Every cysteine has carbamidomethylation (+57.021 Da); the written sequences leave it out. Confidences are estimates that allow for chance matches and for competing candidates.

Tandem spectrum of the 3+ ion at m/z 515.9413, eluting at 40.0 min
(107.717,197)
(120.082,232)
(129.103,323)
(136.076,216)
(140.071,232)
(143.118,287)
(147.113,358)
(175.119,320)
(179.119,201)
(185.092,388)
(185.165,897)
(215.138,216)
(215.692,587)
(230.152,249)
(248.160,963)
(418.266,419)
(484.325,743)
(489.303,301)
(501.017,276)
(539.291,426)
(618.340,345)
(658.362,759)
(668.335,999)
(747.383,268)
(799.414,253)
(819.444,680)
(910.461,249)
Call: ETGLRELEEAGLTK
Assignment confidence: high
Monoisotopic mass: 1544.8046 Da
Precursor mass error: -1.6 ppm
Share of listed intensity explained: 52%
Peak identities:
(107.717,197) (?)
(120.082,232) (?)
(129.103,323) (y1-H2O)
(136.076,216) (?)
(140.071,232) (?)
(143.118,287) (?)
(147.113,358) (y1)
(175.119,320) (?)
(179.119,201) (?)
(185.092,388) (?)
(185.165,897) (?)
(215.138,216) (LT internal)
(215.692,587) (?)
(230.152,249) (y2-H2O)
(248.160,963) (y2)
(418.266,419) (y4)
(484.325,743) (?)
(489.303,301) (y5)
(501.017,276) (?)
(539.291,426) (b5-H2O)
(618.340,345) (y6)
(658.362,759) (y12++)
(668.335,999) (b6-H2O)
(747.383,268) (y7)
(799.414,253) (?)
(819.444,680) (?)
(910.461,249) (b8-H2O)

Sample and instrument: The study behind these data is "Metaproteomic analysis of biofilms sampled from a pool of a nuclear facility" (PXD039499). Proteins were cut into peptides with trypsin. The peptides were measured on Q Exactive HF.